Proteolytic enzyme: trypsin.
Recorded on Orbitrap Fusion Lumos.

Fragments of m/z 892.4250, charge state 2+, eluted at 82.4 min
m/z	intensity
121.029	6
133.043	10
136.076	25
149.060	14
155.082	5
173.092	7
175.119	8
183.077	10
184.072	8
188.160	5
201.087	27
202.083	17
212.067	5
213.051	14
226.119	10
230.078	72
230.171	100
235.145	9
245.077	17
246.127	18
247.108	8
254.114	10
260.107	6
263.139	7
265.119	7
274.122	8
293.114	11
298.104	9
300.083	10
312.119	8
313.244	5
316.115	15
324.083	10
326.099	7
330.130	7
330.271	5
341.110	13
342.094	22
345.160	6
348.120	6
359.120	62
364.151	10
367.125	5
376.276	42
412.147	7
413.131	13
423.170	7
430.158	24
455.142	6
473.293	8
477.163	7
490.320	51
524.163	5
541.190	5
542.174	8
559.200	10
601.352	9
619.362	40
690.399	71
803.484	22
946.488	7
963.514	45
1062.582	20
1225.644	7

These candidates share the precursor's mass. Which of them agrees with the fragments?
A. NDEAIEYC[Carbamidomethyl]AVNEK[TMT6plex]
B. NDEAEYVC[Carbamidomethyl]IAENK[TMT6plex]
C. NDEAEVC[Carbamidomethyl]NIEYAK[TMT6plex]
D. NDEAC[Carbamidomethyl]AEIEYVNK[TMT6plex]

Selected: B, NDEAEYVC[Carbamidomethyl]IAENK[TMT6plex]. Looking at matched b and y ions, we get 5 for A, 12 for B, 6 for C and 5 for D.

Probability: 0.99
Peak assignments:
  133.04 imm(C(cam))
  136.08 imm(Y)
  173.09 EA-CO internal
  183.08 EA-H2O internal
  201.09 EA internal
  202.08 a2
  212.07 b2-H2O
  213.05 b2-NH3
  230.08 b2
  230.17 tag ion
  235.15 YV-CO internal
  245.08 DE internal
  246.13 C[Carbamidomethyl]I-CO internal
  260.11 VC[Carbamidomethyl] internal
  263.14 YV internal
  265.12 EY-CO internal
  274.12 C[Carbamidomethyl]I internal
  293.11 EY internal
  298.10 DEA-H2O internal
  312.12 EAE-H2O internal
  316.12 DEA internal
  330.13 EAE internal
  341.11 b3-H2O
  342.09 b3-NH3
  345.16 C[Carbamidomethyl]IA internal
  359.12 b3
  364.15 AEY internal
  376.28 y1
  412.15 b4-H2O
  413.13 b4-NH3
  423.17 YVC[Carbamidomethyl] internal
  430.16 b4
  473.29 y2-NH3
  490.32 y2
  541.19 b5-H2O
  542.17 b5-NH3
  559.20 b5
  601.35 y3-H2O
  619.36 y3
  690.40 y4
  803.48 y5
  946.49 y6-NH3
  963.51 y6
  1062.58 y7
  1225.64 y8